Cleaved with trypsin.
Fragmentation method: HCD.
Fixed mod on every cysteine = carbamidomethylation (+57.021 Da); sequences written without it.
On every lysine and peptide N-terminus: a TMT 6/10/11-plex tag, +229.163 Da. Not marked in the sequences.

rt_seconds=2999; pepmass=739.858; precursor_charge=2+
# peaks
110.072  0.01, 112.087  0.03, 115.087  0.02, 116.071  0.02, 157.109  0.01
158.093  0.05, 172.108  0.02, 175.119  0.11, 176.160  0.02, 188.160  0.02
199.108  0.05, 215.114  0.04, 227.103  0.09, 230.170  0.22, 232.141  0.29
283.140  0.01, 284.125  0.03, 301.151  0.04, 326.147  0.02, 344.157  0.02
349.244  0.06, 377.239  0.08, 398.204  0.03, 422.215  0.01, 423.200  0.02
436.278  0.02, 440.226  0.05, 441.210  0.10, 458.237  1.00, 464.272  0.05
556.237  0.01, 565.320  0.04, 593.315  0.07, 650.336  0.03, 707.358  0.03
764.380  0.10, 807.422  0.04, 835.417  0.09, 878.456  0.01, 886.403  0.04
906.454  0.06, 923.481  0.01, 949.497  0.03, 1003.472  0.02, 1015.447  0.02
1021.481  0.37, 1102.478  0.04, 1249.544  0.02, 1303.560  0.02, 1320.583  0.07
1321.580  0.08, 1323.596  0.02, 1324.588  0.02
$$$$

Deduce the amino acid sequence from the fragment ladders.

The precursor ion at m/z 739.858 carries charge 2+, so its neutral mass is 1477.701 Da.

y ladder from the C-terminus, baseline water + proton = 19.018:
y1 175.119: +156.101 = R
y2 232.141: +57.022 = G
y4 458.237: +226.096 = a gap that may be E + P (this step gives no order)
y? 886.403: +428.166 = residues left unassigned
y? 1015.447: +129.044 = E
y? 1102.478: +87.031 = S
Spacing between the final y ion and MH+: 376.23 = F with the terminal +229.16

b ladder, read from the N-terminal end, beginning with a proton (1.007):
b1 377.239: +376.232 = F with the terminal +229.16
b2 464.272: +87.033 = S
b3 593.315: +129.043 = E
b4 650.336: +57.021 = G
b5 707.358: +57.022 = G
b6 764.380: +57.022 = G
b7 835.417: +71.037 = A
b8 906.454: +71.037 = A
b9 1021.481: +115.027 = D

So far the sequence reads FSEGGGAAD{226.096}GR, with masses in place of the unread parts.

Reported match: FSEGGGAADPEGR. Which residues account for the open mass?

226.096 = PE (calculated 226.095)
Calculated mass 1477.700 Da; observed 1477.701 Da.

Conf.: 99%
Assigned peaks: y(4) at 458.237, b(9) at 1021.481, y(2) at 232.141, tag ion at 230.170, y(1) at 175.119, y(4)-NH3 at 441.210, b(6) at 764.380, b(7) at 835.417, internal PE at 227.103, b(1) at 377.239, b(3) at 593.315, a(1) at 349.244, b(8) at 906.454, internal PE-CO at 199.108, y(4)-H2O at 440.226, b(2) at 464.272, y(1)-NH3 at 158.093, a(7) at 807.422, a(3) at 565.320, y(10) at 886.403, y(12) at 1102.478, y(2)-NH3 at 215.114, b(4) at 650.336, b(5) at 707.358, internal ADP at 284.125, imm(R-NH3) at 112.087, b(9)-H2O at 1003.472, a(2) at 436.278, y(3)-NH3 at 344.157, y(11) at 1015.447, y(5)-NH3 at 556.237, a(8) at 878.456, y(1)-H2O at 157.109